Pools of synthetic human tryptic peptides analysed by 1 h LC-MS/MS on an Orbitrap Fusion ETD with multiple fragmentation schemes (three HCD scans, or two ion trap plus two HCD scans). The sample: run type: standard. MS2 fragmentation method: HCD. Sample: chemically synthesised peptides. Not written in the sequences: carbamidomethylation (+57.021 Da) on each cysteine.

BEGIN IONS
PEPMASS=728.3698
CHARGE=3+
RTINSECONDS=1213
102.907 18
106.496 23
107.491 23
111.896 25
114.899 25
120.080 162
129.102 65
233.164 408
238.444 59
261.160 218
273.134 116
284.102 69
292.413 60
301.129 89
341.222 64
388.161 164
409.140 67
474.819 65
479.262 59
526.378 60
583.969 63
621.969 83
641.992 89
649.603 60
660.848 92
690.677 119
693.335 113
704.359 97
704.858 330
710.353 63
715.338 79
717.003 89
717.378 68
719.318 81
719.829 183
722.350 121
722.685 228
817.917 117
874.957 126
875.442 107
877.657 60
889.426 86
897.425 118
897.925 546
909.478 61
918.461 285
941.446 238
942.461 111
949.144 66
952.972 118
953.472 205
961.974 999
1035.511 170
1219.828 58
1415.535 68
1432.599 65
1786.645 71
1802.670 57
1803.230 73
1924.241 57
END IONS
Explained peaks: 120.080 -> imm(F), 129.102 -> y1-H2O, 233.164 -> a2, 261.160 -> b2, 660.848 -> y11^2, 690.677 -> y18^3, 717.378 -> y12^2, 722.685 -> p-NH3^3, 817.917 -> y14^2, 875.442 -> b15^2, 918.461 -> y16^2, 952.972 -> y17-H2O^2, 953.472 -> y17-NH3^2, 961.974 -> y17^2, 1035.511 -> y18^2
Best candidate: LFSSNSNLSQHQRIHTGEK
Reliability: 90%
Modified residues: none
Calculated monoisotopic mass: 2182.0879 Da
Precursor mass error: -0.2 ppm
Intensity explained: 44%
Bonds covered: 7 of 18
Observed mass: 2182.088 Da
Order not fixed by the main ion series: S4-N5, S6-N7, S9-H15, T16-K19